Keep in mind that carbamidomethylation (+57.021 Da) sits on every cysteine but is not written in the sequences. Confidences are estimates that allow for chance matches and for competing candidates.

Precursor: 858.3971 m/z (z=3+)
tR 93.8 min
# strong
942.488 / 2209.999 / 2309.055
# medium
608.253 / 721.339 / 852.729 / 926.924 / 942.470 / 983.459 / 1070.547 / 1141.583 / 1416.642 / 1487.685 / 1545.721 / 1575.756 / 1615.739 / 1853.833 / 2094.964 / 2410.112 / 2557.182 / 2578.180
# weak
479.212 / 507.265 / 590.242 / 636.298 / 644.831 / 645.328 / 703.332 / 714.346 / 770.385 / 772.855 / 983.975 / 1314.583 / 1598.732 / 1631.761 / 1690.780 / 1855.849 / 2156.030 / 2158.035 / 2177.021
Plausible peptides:
1. YTVDEIYDFLDKEGDNFTNFK (confident, 99%)
PTMs: none; Chemical formula: C118H165N25O40; Matched intensity: 49%; Bond coverage: 10 of 20; Order not fixed by the main ion series: Y7-F9, D11-E13, G14-D15, N16-K21
Assignments: b4 (479.212), b5-H2O (590.242), b5 (608.253), b6-H2O (703.332), y12(2+) (714.346), b6 (721.339), y6 (770.385), parent-NH3(3+) (852.729), y15(2+) (926.924), y16(2+) (983.459), y11 (1314.583), b13 (1631.761), y17 (2094.964), y18 (2209.999), y19 (2309.055), y20 (2410.112)

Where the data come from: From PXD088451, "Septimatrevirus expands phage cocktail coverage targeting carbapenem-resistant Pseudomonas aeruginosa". The sample was digested using trypsin. Instrument used: timsTOF HT.